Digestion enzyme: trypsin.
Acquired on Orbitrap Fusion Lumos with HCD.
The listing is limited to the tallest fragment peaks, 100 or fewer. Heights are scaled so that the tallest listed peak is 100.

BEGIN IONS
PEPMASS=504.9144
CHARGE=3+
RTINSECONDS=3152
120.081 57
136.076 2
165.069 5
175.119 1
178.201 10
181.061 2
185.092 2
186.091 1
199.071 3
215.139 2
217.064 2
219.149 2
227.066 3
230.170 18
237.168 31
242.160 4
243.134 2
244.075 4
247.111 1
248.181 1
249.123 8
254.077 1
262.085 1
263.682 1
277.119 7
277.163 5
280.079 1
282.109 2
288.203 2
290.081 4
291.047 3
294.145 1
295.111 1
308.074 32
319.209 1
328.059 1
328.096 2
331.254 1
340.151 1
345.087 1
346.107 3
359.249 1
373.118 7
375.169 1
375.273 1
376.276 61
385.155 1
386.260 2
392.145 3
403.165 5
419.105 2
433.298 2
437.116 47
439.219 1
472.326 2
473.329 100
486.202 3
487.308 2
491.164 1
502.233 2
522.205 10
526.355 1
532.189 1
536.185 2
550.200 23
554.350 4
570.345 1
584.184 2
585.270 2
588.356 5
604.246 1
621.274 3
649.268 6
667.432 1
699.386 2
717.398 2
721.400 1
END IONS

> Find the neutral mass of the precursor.
By the relation M = (m/z − 1.00728) × 3, M is 1511.721 Da.

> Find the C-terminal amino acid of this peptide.
Lysine [K].

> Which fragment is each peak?
- y1 +K[TMT6plex], 376.276
- y2 +P, 473.329
- y2^2, 237.168
- y3 +D, 588.356
- y4 +E, 717.398
- b2 +M[Oxidation]C[Carbamidomethyl], 308.074
- b3 +E, 437.116
- b4 +I, 550.200
- b5 +V, 649.268
- y1-NH3, 359.249
- y3-H2O, 570.345
- y4-H2O, 699.386
- b2-CH4SO, 244.075
- b3-CH4SO, 373.118
- b3-H2O, 419.105
- b4-CH4SO, 486.202
- b4-H2O, 532.189
- b5-CH4SO, 585.270
- a2, 280.079
- a4, 522.205
- a5, 621.274
- int(EI-CO), 215.139
- int(EI), 243.134
- int(FE-CO), 249.123
- int(C[Carbamidomethyl]E-CO), 262.085
- int(FE), 277.119
- int(C[Carbamidomethyl]E), 290.081
- int(C[Carbamidomethyl]EI-H2O), 385.155
- int(FED), 392.145
- int(C[Carbamidomethyl]EI), 403.165
- int(C[Carbamidomethyl]EIV), 502.233
- imm. F, 120.081
- cleaved tag, 230.170

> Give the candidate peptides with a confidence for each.
M[Oxidation]C[Carbamidomethyl]EIVFEDPK[TMT6plex] - secure